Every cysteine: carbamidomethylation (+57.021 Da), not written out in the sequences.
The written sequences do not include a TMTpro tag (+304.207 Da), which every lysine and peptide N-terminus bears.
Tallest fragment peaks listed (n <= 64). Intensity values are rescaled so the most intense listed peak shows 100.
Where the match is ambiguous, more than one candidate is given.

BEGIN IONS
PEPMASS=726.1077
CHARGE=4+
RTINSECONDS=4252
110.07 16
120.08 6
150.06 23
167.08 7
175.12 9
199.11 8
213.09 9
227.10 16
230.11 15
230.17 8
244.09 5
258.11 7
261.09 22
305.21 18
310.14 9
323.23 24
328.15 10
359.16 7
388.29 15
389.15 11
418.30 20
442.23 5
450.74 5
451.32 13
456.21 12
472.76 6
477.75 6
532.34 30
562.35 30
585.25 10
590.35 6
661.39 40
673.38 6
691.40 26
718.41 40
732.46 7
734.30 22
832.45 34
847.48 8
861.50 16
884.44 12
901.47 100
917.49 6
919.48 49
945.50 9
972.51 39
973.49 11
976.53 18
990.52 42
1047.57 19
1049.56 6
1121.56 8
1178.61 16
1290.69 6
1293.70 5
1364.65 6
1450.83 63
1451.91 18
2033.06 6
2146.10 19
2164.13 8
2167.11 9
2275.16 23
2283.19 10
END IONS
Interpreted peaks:
ion	m/z
y1	150.06
EP-CO internal	199.11
EP internal	227.10
TQ internal	230.11
NE internal	244.09
QE internal	258.11
y2-H2O	261.09
cleaved tag	305.21
PET-H2O internal	310.14
PET internal	328.15
ETQ internal	359.16
y3-H2O	389.15
b1	418.30
PETQ internal	456.21
b2	532.34
EK internal	562.35
PETQE internal	585.25
b3	661.39
EKE-H2O internal	673.38
EKE internal	691.40
b4	718.41
GIEK internal	732.46
y6	734.30
b5	832.45
b6-H2O	901.47
b6	919.48
b7-H2O	972.51
b7-NH3	973.49
b7	990.52
b8	1121.56
b11	1364.65
Proposed peptides:
* LNEGNSAMAN(deam)GIEKEPETQEM (confidence 95%)
Modifications: deamidation on N10
Molecular formula: C108[13C]14H199N27[15N]4O45S2
Mass error: -0.4 ppm
Intensity explained: 62%
Backbone bonds with an ion: 11 of 20
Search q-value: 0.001
Neutral mass: 2900.402 Da

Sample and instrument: The sample was prepared from Rattus norvegicus. Experimental condition: material: hippocampus; time: young adult (8 weeks old at start); tmt mix: ethanol gavage and water gavage rats; fraction: 12. Protease: trypsin. The mass spectrometer was Q Exactive HF.